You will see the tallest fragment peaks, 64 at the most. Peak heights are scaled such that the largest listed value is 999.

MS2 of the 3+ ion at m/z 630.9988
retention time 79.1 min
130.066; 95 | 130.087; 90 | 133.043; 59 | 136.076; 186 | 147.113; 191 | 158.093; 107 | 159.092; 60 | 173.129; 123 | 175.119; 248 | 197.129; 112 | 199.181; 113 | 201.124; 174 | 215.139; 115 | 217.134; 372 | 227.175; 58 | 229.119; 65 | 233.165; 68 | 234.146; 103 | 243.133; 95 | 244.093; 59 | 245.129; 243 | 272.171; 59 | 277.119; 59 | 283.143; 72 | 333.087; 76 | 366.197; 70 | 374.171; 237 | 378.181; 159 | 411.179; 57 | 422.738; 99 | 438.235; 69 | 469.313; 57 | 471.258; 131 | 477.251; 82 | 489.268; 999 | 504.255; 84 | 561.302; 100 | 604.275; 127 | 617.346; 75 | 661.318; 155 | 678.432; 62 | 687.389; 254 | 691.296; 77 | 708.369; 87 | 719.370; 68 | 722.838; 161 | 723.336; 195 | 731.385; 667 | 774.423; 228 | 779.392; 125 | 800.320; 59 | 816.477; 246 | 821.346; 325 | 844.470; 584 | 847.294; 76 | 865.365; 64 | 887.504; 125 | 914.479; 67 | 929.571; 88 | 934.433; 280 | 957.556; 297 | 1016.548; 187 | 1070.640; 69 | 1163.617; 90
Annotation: 489.268 (y5), 731.385 (b6), 844.470 (b7), 821.346 (y8), 957.556 (b8), 934.433 (y9), 816.477 (a7), 147.113 (y1), 661.318 (y7), 471.258 (y5-H2O), 215.139 (int(EI-CO)), 199.181 (int(IL-CO)), 234.146 (y2), 422.738 (b7²⁺), 243.133 (int(EI)), 130.087 (y1-NH3), 504.255 (b4), 333.087 (int(C(+57.02)GD)), 617.346 (b5), 366.197 (b6²⁺), 1070.640 (b9), 159.092 (y3-H2O²⁺), 133.043 (imm(C(cam))), 227.175 (int(IL)), 411.179 (y8²⁺)
Interpretation: FRAEINILLC(+57.02)GDPGTSK
How sure: near certain, 99%
PTMs: carbamidomethylation on C10
Error: +4.0 ppm
Share of listed intensity explained: 51%
Organism: Homo sapiens
Order taken from the database: F1-E4, G11-D12, P13-T15

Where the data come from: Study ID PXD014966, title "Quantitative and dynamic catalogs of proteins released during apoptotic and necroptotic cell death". The sample was sourced from Homo sapiens. Recorded for this sample: time: 7 h; method: label-free. The peptides result from digestion with trypsin. The method of fragmentation was HCD.